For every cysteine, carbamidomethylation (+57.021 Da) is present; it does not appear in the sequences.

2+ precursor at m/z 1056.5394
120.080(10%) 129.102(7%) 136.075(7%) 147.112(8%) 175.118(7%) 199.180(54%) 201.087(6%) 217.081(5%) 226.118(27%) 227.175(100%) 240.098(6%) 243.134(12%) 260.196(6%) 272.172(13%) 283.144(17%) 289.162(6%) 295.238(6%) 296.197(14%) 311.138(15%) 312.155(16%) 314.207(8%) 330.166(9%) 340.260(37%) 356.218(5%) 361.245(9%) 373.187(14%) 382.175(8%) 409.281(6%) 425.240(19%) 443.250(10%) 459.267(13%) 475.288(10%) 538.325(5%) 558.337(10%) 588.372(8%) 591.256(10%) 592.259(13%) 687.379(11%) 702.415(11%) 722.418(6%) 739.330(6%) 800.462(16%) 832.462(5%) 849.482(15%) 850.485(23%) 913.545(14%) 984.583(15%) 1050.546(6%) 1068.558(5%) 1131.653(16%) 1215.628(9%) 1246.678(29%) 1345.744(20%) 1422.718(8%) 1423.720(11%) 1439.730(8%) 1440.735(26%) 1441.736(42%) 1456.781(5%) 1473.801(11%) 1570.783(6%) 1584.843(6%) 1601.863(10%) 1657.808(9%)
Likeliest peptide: YFAEQQVDFAIIEVGLGGR (99%)
Modified residues: none
Formula: C97H146N24O29
Theoretical neutral mass: 2111.0688 Da
Precursor mass error: -2.1 ppm
Share of listed intensity explained: 28%
Backbone bonds with an ion: 15 of 18
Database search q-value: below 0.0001
Measured neutral mass: 2111.064 Da
Peaks accounted for:
120.080: imm(F)
136.075: imm(Y)
175.118: y(1)
283.144: a(2)
289.162: y(3)
311.138: b(2)
356.218: internal IIE
382.175: b(3)
459.267: y(5)
558.337: y(6)
687.379: y(7)
800.462: y(8)
913.545: y(9)
984.583: y(10)
1131.653: y(11)
1246.678: y(12)
1345.744: y(13)
1456.781: y(14)-17
1473.801: y(14)
1584.843: y(15)-17
1601.863: y(15)

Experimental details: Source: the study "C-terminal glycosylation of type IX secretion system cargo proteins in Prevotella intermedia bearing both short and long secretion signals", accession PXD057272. Origin (species): Prevotella intermedia ATCC 25611 = DSM 20706. Sample details: strain: ATCC 25611; medium: brain-heart infusion and tryptic soy broth with hemin, vitamin K and cysteine; time: 24 h growth. The peptides come from proteins digested with trypsin. Instrument | Orbitrap Fusion Lumos.